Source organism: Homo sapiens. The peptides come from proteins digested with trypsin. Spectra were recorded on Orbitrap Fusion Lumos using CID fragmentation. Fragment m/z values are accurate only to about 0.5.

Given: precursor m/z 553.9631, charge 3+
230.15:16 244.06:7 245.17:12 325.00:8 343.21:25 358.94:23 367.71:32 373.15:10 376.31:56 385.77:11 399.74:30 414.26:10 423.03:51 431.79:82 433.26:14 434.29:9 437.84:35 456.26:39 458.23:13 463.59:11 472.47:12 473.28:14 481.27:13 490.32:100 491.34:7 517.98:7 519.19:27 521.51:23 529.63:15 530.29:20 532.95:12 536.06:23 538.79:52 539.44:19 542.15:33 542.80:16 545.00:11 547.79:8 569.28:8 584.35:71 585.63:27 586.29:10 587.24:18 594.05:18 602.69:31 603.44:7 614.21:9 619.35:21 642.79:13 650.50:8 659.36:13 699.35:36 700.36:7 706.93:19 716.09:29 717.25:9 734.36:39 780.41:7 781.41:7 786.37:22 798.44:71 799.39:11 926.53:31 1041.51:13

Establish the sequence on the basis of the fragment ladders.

A neutral mass of 1658.867 Da follows from the precursor at m/z 553.9631 with charge 3+.

y series read C-terminus first; origin at water plus a proton (19.018):
y1 376.31: +357.29 = K(+229.16)
y2 490.32: +114.01 = N
y3 619.35: +129.03 = E
y4 734.36: +115.01 = D
From the final y ion to the whole peptide (MH+): 925.51 = an unresolved gap

b ions, from the N-terminus, starting at a proton (1.007):
b2 230.15: +229.14 = possibly D + N, or Q + T (order not shown)
b3 343.21: +113.06 = L/I
b4 456.26: +113.05 = L/I
b5 584.35: +128.09 = Q
b6 699.35: +115.00 = D
b7 798.44: +99.09 = V
b8 926.53: +128.09 = Q
b9 1041.51: +114.98 = D
(MH+ - H2O) less the final b ion: 600.35 = an unresolved gap

What the steps support is <229.14>LLQDVQDENK[+229.1629]; they leave the rest open. Read L as L or I.

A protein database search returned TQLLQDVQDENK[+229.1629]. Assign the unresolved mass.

TQ weighs 229.106, for the gap of 229.14.
The whole peptide comes to 1658.868 Da, against 1658.867 measured.

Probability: 99%
Peak labels:
  230.15 b2+
  343.21 b3+
  367.71 y4++
  376.31 y1+
  399.74 b7++
  431.79 y5++
  456.26 b4+
  473.28 y2-NH3+
  481.27 y6++
  490.32 y2+
  491.34 y2+ iso1
  521.51 b9++
  538.79 y7++
  584.35 b5+
  602.69 y8++
  619.35 y3+
  642.79 b11++
  650.50 y9-H2O++
  659.36 y9++
  699.35 b6+
  700.36 b6+ iso1
  706.93 y10-H2O++
  716.09 y10++
  734.36 y4+
  798.44 b7+
  799.39 b7+ iso1
  926.53 b8+
  1041.51 b9+